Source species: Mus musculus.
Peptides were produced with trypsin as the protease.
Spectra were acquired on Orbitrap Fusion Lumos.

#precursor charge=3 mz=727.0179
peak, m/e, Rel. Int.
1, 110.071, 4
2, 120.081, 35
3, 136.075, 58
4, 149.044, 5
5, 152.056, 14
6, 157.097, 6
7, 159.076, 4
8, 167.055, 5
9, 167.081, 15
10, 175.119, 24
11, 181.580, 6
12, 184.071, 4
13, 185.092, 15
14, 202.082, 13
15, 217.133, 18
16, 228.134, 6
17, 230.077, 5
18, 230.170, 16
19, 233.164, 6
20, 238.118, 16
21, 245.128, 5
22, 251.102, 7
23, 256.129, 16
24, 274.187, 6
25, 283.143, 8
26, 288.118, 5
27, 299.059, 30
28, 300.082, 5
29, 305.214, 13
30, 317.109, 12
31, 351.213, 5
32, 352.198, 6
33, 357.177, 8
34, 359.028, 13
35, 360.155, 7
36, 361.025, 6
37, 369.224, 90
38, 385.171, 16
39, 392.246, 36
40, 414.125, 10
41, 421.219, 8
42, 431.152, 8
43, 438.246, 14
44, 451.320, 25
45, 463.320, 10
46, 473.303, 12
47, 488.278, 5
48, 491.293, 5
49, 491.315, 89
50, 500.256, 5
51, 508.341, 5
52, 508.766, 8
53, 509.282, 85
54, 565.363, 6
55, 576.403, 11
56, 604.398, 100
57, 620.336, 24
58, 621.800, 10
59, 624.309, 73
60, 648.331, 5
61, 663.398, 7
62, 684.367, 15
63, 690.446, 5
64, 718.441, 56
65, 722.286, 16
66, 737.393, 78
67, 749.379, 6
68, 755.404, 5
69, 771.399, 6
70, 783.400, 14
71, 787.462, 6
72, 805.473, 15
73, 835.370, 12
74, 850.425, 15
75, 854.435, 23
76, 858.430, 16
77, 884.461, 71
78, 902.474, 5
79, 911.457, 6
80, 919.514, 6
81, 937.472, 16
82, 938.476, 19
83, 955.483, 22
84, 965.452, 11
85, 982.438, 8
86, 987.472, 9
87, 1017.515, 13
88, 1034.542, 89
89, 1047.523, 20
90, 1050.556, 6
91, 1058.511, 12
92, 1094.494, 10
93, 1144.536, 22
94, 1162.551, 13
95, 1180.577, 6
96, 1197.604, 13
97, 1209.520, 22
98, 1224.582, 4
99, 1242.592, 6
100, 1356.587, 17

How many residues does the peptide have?
16 residues long.

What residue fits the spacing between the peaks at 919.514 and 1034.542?
The observed gap, 115.028, agrees with the residue mass of aspartate (D), 115.027.

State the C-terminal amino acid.
Arginine (R).

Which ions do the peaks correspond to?
| m/z | ion |
|---|---|
| 175.119 | y1 |
| 369.224 | y3 |
| 722.286 | y6 |
| 835.370 | y7 |
| 982.438 | y8 |
| 392.246 | b1 |
| 491.315 | b2 |
| 604.398 | b3 |
| 718.441 | b4 |
| 805.473 | b5 |
| 919.514 | b6 |
| 1034.542 | b7 |
| 1197.604 | b8 |
| 351.213 | y3-H2O |
| 352.198 | y3-NH3 |
| 438.246 | y4-H3PO4 |
| 509.282 | y5-H3PO4 |
| 624.309 | y6-H3PO4 |
| 737.393 | y7-H3PO4 |
| 884.461 | y8-H3PO4 |
| 1047.523 | y9-H3PO4 |
| 1162.551 | y10-H3PO4 |
| 473.303 | b2-H2O |
| 787.462 | b5-H2O |
| 1017.515 | b7-NH3 |
| 1180.577 | b8-NH3 |
| 463.320 | a2 |
| 576.403 | a3 |
| 690.446 | a4 |
| 184.071 | NS-H2O internal |
| 202.082 | NS internal |
| 228.134 | LN internal |
| 230.077 | ND internal |
| 317.109 | SND internal |
| 431.152 | NSND internal |
| 120.081 | imm F |
| 136.075 | imm Y |
| 305.214 | tag ion |

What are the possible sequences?
[+304.2071]-SVLNSNDYFIDAS[+79.9663]PPR (prob. 0.99)

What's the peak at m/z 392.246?
That's b1 at m/z 392.246, in other words the first residue (S), charge 1+.

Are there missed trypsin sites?
Zero.

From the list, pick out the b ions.
b1, b2, b3, b4, b5, b6, b7 and b8.

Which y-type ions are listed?
y1, y3, y6, y7 and y8.